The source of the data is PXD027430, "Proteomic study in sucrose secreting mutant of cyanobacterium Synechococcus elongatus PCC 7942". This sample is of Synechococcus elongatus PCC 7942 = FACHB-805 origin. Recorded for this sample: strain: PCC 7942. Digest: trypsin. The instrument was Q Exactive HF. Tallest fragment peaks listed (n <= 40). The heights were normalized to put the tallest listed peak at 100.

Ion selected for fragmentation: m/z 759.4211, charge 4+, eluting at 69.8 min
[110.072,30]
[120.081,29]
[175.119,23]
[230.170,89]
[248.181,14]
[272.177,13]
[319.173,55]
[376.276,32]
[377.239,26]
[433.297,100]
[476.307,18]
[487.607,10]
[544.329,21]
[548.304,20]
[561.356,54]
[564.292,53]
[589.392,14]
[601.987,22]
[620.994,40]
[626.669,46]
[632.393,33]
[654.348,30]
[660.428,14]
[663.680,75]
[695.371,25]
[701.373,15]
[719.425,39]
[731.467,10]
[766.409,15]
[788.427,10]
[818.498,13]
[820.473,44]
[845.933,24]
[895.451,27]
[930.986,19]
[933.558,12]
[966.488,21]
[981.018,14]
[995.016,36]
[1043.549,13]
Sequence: (tmt)-FGNFAEAHK(tmt)DDLGQLLTSAQGK(tmt) (very strong, 99%)
Modifications: a TMT 6/10/11-plex tag on the N-terminus, a TMT 6/10/11-plex tag on K9 and a TMT 6/10/11-plex tag on K22; Theoretical neutral mass: 3033.6492 Da; Cleavages seen: 19 of 21; Order not fixed by the main ion series: G2-N3, H8-K9
Ions assigned: [(433.30, "y2"), (230.17, "tag ion"), (663.68, "b14+++"), (561.36, "y3"), (564.29, "b11+++"), (820.47, "y6"), (620.99, "b13+++"), (719.43, "y5"), (995.02, "b14++"), (632.39, "y4"), (376.28, "y1"), (110.07, "immonium H"), (120.08, "immonium F"), (895.45, "b6"), (377.24, "b1"), (695.37, "b4"), (845.93, "b11++"), (601.99, "b12+++"), (544.33, "y3-NH3"), (966.49, "b7"), (548.30, "b3"), (930.99, "b13++"), (766.41, "b5"), (701.37, "b15+++"), (933.56, "y7"), (788.43, "b10++"), (487.61, "b9+++")]